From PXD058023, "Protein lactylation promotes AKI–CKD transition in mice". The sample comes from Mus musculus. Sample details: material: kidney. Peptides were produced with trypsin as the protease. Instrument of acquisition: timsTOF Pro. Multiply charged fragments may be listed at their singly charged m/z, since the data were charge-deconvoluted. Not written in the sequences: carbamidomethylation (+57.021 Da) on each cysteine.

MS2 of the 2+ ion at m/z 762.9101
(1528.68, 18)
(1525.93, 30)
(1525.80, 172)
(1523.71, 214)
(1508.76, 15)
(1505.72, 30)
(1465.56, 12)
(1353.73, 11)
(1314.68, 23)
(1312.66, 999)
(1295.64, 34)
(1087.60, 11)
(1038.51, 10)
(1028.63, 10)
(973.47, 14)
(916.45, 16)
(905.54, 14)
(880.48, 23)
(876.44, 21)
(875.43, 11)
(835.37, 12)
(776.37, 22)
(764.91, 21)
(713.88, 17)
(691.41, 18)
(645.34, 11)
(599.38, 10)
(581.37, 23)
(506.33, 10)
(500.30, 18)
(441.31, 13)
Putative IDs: no peptide assigned
Observed mass: 1523.806 Da